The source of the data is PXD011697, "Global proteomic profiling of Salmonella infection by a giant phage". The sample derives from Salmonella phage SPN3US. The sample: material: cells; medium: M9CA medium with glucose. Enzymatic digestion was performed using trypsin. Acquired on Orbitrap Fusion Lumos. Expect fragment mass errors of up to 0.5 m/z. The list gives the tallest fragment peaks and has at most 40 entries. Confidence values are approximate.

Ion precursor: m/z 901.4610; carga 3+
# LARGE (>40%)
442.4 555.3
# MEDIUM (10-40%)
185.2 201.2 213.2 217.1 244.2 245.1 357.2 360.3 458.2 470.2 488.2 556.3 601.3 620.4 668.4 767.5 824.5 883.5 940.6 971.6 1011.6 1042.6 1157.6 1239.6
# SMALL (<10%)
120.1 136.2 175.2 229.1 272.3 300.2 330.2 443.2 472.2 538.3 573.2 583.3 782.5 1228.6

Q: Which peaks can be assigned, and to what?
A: 555.3 (y_5); 442.4 (y_4); 668.4 (y_6); 217.1 (b_2); 940.6 (y_9); 620.4 (y_12(2+)); 1239.6 (y_12); 601.3 (b_6); 556.3 (y_5 13C); 470.2 (b_5-18); 1011.6 (y_10); 883.5 (y_8); 1042.6 (y_19-18(2+)); 488.2 (b_5); 782.5 (y_7); 583.3 (b_6-18); 443.2 (y_4 13C); 538.3 (y_5-17); 175.2 (y_1); 136.2 (immonium Y); 330.2 (b_3)

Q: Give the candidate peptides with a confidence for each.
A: SEISALYVEDNIEPMAGTNIIPGLR (99%)

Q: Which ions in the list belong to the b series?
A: b2, b3, b5 and b6.

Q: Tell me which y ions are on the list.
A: y1, y4, y5, y6, y7, y8, y9, y10 and y12.